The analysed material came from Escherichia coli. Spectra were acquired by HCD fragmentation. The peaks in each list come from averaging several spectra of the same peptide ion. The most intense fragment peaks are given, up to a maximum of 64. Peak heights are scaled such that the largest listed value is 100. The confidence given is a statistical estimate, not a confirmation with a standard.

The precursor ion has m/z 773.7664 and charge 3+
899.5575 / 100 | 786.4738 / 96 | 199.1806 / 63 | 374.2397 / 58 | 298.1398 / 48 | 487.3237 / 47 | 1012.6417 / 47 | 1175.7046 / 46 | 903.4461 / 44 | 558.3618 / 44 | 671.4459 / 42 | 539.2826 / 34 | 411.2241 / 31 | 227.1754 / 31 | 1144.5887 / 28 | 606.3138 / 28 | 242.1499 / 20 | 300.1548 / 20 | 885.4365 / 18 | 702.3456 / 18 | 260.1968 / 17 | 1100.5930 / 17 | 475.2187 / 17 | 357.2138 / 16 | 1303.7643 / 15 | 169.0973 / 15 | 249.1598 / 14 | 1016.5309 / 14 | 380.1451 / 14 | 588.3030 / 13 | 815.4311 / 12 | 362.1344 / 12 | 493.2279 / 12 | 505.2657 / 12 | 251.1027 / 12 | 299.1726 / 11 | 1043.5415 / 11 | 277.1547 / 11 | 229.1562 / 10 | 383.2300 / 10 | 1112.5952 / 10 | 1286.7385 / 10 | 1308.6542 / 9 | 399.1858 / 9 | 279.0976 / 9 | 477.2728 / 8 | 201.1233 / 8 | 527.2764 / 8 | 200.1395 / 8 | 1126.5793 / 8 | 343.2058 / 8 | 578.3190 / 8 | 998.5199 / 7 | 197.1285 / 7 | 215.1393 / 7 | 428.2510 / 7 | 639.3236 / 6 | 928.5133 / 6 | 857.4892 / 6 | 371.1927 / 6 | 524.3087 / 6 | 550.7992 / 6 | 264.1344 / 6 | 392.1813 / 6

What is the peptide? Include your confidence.
* LLDYTPAEIQYLIDLAINLK - 99%

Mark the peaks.
169.10 -> internal PA; 199.18 -> a(2); 227.18 -> b(2); 242.15 -> internal IQ; 249.16 -> internal YL-CO; 251.10 -> internal DY-CO; 260.20 -> y(2); 277.15 -> internal YL; 279.10 -> internal DY; 298.14 -> internal PAE; 299.17 -> internal AIN; 300.15 -> internal DLA; 357.21 -> y(3)-NH3; 362.13 -> internal DYT-H2O; 371.19 -> internal EIQ; 374.24 -> y(3); 380.15 -> internal DYT; 392.18 -> internal LDY; 399.19 -> internal TPAE; 411.22 -> internal PAEI; 477.27 -> a(4); 487.32 -> y(4); 493.23 -> internal LDYT; 505.27 -> b(4); 539.28 -> internal PAEIQ; 558.36 -> y(5); 578.32 -> a(5); 588.30 -> b(5)-H2O; 606.31 -> b(5); 671.45 -> y(6); 702.35 -> internal PAEIQY; 786.47 -> y(7); 857.49 -> y(15)(2+); 885.44 -> b(8)-H2O; 899.56 -> y(8); 903.45 -> b(8); 998.52 -> b(9)-H2O; 1012.64 -> y(9); 1016.53 -> b(9); 1126.58 -> b(10)-H2O; 1144.59 -> b(10); 1175.70 -> y(10); 1286.74 -> y(11)-NH3; 1303.76 -> y(11)

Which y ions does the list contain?
y2, y3, y4, y5, y6, y7, y8, y9, y10, y11 and y15.